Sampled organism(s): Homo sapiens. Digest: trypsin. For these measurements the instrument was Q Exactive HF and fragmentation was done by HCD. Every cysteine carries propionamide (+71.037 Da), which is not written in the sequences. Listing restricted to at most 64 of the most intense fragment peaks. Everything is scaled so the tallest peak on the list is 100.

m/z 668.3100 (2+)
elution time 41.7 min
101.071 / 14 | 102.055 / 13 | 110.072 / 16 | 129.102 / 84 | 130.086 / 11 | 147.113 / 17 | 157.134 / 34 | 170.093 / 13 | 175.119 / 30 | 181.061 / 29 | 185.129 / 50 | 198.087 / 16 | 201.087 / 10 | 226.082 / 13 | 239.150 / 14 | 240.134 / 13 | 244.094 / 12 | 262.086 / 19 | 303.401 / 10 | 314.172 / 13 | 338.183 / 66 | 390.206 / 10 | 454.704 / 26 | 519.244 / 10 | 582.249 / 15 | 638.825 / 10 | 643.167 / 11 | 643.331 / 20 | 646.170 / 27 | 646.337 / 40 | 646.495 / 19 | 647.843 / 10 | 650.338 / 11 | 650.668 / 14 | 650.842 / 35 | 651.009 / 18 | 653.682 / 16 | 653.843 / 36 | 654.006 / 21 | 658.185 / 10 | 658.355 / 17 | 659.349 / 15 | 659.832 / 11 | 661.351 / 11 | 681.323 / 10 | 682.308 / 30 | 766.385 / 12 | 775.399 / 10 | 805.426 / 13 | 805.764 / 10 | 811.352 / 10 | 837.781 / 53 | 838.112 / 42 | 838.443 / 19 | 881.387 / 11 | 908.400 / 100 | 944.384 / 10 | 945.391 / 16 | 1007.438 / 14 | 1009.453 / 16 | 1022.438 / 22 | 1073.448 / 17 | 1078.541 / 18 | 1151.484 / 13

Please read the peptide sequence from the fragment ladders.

The precursor ion (m/z 668.3100, charge 2+) has a neutral mass of 1334.605 Da.

Reading from the C-terminal end, the y series starts at water plus a proton (19.018):
y1 147.113: +128.095 = K
y3 390.206: +243.093 = a gap that could be D + Q, or E + N, or G + W
y4 519.244: +129.038 = E
y5 682.308: +163.064 = Y
y6 811.352: +129.044 = E
y7 908.400: +97.048 = P
y8 1022.438: +114.038 = N
y9 1151.484: +129.046 = E
From the final y ion to the whole peptide (MH+): 184.13 = a gap that could be A + L/I

The b ladder begins at 1.007 (a proton) and is read from the N-terminus:
b2 185.129: +184.122 = a gap that could be A + L/I
b3 314.172: +129.043 = E

Combined: [184.122 Da]ENPEYE[243.093 Da]K. These steps give only the mass of each gap.

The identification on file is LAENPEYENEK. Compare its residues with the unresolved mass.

- LA: calculated 184.121, observed 184.122
- NE: calculated 243.086, observed 243.093
The peptide's calculated mass is 1334.599 Da.

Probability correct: 0.99
Ion assignments:
102.06  immonium E
129.10  y1-H2O
130.09  y1-NH3
147.11  y1
157.13  a2
185.13  b2
314.17  b3
390.21  y3
454.70  y7²⁺
519.24  y4
682.31  y5
811.35  y6
908.40  y7
1022.44  y8
1151.48  y9